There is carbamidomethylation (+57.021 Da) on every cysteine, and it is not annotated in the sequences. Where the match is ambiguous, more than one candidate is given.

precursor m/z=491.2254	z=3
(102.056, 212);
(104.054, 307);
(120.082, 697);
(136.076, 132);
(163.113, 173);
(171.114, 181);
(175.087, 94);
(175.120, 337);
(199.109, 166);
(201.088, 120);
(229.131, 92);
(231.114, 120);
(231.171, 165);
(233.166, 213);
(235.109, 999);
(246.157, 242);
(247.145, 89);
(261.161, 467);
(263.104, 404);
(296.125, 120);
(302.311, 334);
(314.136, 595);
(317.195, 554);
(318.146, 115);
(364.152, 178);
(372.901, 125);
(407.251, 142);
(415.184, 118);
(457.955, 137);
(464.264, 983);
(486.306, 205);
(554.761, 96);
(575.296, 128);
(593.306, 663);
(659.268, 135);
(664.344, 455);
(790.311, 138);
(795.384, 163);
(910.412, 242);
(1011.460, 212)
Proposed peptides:
- DFTPTDMAEFAAR - firm
Elemental formula: C64H94N16O22S
Matched intensity: 77%
Bonds covered: 11 of 12
Protein match: 3-ketoacyl-CoA thiolase, mitochondrial (ACAA2, Q3T0R7)
Location: 26-38
Protein's organism: Bos taurus
Order not fixed by the main ion series: D1-F2
Peak identities: 102.056 (E immonium), 104.054 (M immonium), 120.082 (F immonium), 171.114 (internal-TP-28), 175.120 (y1), 199.109 (internal-TP), 201.088 (internal-AE), 229.131 (y2-17), 235.109 (a2), 246.157 (y2), 263.104 (b2), 296.125 (internal-PTD-18), 314.136 (internal-PTD), 317.195 (y3), 364.152 (b3), 415.184 (internal-TPTD), 464.264 (y4), 554.761 (y10^2+), 575.296 (y5-18), 593.306 (y5), 659.268 (b6-18), 664.344 (y6), 790.311 (b7-18), 795.384 (y7), 910.412 (y8), 1011.460 (y9)

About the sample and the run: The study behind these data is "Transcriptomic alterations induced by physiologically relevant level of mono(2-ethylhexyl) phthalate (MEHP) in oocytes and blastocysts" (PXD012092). This one is from Bos taurus. Recorded for this sample: material: in vitro matured oocytes (pool of 200). Digestion enzyme: trypsin. What were the spectra measured on? Q Exactive.